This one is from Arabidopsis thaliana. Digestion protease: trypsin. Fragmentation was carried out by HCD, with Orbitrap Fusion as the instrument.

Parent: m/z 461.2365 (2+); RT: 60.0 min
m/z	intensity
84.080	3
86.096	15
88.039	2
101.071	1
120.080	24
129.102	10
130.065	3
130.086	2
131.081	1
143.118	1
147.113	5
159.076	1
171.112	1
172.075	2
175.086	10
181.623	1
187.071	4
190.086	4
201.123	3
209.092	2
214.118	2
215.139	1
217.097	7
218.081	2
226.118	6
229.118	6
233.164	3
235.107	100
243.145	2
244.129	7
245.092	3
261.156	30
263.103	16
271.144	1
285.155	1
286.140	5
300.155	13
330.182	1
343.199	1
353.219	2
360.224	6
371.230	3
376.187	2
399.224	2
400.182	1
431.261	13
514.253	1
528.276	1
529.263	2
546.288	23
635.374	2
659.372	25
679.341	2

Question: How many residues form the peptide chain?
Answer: 8 residues in total.

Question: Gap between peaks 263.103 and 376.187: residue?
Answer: Gap of 113.084 observed, consistent with residue mass 113.084 for leucine or isoleucine (L/I).

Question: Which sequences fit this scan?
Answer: DFLDAVNK
Reliability: 99%
Close rivals: none close

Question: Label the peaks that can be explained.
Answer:
235.107  a(2)+
261.156  y(2)+
659.372  y(6)+
120.080  immonium F
546.288  y(5)+
263.103  b(2)+
86.096  immonium L/I
431.261  y(4)+
300.155  int(LDA)
129.102  y(1)-H2O+
244.129  y(2)-NH3+
360.224  y(3)+
229.118  int(LD)
147.113  y(1)+
286.140  int(DAV)
187.071  int(DA)
84.080  immonium K-NH3
201.123  int(LD-CO)
245.092  b(2)-H2O+
130.086  y(1)-NH3+
243.145  y(2)-H2O+
214.118  int(VN)
88.039  a(1)+
399.224  int(LDAV)
529.263  y(5)-NH3+
376.187  b(3)+
159.076  int(DA-CO)
171.112  int(AV)
343.199  y(3)-NH3+
400.182  int(DAVN)
143.118  int(AV-CO)
285.155  int(AVN)
528.276  y(5)-H2O+